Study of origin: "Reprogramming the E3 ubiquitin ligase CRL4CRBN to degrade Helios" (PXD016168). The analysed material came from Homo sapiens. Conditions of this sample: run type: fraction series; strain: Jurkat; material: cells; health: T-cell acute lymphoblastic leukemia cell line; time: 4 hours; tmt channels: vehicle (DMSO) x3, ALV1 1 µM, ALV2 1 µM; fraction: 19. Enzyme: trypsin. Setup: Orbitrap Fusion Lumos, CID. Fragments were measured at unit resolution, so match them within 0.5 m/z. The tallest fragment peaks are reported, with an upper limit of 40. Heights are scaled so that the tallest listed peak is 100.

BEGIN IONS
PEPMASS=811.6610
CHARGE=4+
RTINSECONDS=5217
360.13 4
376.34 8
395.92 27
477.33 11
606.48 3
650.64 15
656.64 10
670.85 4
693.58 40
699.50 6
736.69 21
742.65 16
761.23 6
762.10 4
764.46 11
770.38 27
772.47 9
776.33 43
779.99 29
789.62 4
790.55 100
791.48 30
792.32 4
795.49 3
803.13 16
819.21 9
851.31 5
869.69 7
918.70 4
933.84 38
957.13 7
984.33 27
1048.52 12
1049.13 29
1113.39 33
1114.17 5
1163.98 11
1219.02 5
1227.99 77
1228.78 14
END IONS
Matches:
#1 (tmt)-K(tmt)PFM(ox)LDEEGDTQTEETQPSETK(tmt) - 0.99
Modifications: a TMT 6/10/11-plex tag on the N-terminus, a TMT 6/10/11-plex tag on K1, oxidation on M4 and a TMT 6/10/11-plex tag on K22 | Formula: C130[13C]12H226N29[15N]3O51S | Calculated monoisotopic mass: 3242.6109 Da | Intensity explained: 63% | Organism: Homo sapiens | Measured neutral mass: 3242.615 Da
Interpreted peaks: 376.34 = y(1) | 395.92 = y(5)²⁺ | 477.33 = y(2) | 606.48 = y(3) | 656.64 = a(2) | 693.58 = y(4) | 772.47 = y(5)-H2O | 790.55 = y(5) | 791.48 = y(5) 13C | 795.49 = y(12)-H2O²⁺ | 819.21 = b(10)²⁺ | 869.69 = b(11)²⁺ | 918.70 = y(6) | 933.84 = b(12)²⁺ | 984.33 = b(13)²⁺ | 1048.52 = b(14)²⁺ | 1113.39 = b(15)²⁺ | 1163.98 = b(16)²⁺ | 1227.99 = b(17)²⁺